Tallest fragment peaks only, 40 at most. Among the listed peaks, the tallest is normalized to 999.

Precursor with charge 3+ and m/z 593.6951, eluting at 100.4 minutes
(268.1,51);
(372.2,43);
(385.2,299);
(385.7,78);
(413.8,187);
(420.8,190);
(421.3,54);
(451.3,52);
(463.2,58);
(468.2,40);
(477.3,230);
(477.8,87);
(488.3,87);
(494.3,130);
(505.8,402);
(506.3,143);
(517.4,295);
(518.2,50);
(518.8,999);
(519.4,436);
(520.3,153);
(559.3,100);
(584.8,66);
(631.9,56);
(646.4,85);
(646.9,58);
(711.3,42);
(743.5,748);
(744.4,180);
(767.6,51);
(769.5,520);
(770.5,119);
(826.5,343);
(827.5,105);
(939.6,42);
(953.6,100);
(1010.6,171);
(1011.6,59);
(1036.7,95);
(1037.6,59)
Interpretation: [TMTpro]-VLPEPLGPLAELAR
Probability correct: 0.99
Molecular formula: C76[13C]7H140N18[15N]2O22; Monoisotopic mass: 1778.0627 Da; Precursor mass error: +0.5 ppm; Intensity explained: 80%; Protein: glycogen phosphorylase (KY5_5584, A0A291QG66); Position in protein: 12-25; Specificity: one end was not made by the enzyme; Order taken from the database: V1-L2, P3-E4, P8-L9, E11-L12, A13-R14
What each peak is: 518.8 [y10++] | 743.5 [b4] | 769.5 [y7] | 505.8 [b7++] | 826.5 [y8] | 385.2 [y7++] | 517.4 [b2] | 477.3 [b6++] | 420.8 [b5++] | 413.8 [y8++] | 744.4 [b4 13C] | 1010.6 [b7] | 770.5 [y7 13C] | 827.5 [y8 13C] | 953.6 [b6] | 559.3 [y5] | 1036.7 [y10] | 488.3 [y4] | 646.4 [b10++] | 1011.6 [b7 13C] | 1037.6 [y10 13C] | 631.9 [y12++] | 767.6 [b12++] | 518.2 [b2 13C] | 372.2 [b4++] | 939.6 [y9]

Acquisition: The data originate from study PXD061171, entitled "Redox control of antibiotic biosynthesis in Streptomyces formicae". The sample material stems from Streptomyces formicae. Conditions of this sample: material: whole-cell biomass; medium: SFM agar; time: 5 days growth. Proteolysis was carried out with trypsin. The instrument was Orbitrap Eclipse, and the fragmentation method was CID. Fragments were measured at unit resolution, so match them within 0.5 m/z.